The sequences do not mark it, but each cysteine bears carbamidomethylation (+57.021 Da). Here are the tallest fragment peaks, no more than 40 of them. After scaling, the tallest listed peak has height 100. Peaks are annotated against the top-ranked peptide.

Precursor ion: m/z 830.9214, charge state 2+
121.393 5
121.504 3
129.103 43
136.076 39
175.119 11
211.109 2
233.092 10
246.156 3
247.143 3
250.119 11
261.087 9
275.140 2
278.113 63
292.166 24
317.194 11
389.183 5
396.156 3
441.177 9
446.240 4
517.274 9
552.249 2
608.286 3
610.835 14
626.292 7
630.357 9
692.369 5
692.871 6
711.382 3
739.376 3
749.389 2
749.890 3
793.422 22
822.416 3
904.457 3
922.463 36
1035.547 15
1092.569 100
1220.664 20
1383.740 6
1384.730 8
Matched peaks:
136.076,imm(Y)
175.119,y1
246.156,y2
250.119,a2
261.087,b2-NH3
278.113,b2
292.166,int YK
317.194,y3
441.177,b3
446.240,y4
517.274,y5
552.249,b4-NH3
608.286,b5-H2O
610.835,y11 2+
626.292,b5
630.357,y6
692.369,y12 2+
692.871,y12 2+ isotope
711.382,a6
739.376,b6
749.389,y13 2+
749.890,y13 2+ isotope
793.422,y7
822.416,precursor-NH3 2+
904.457,y8-H2O
922.463,y8
1035.547,y9
1092.569,y10
1220.664,y11
1383.740,y12
Proposed peptides:
#1 YNYKGIEYLAEAAR 99%
Modifications: none
Theoretical neutral mass: 1659.8257 Da
Precursor error: +1.6 ppm
Matched intensity: 84%
Bonds covered: 13 of 13
Protein's organism: Clostridioides difficile
Measured neutral mass: 1659.828 Da
Order not fixed by the main ion series: none

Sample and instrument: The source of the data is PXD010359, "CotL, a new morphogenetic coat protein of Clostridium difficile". Organism(s): Clostridioides difficile 630. Experimental condition: strain: 630; material: spores; extract: total spore proteins, urea 8 M. Protease for the digest: trypsin. Mass spectrometer: Q Exactive HF. Fragmentation method: HCD.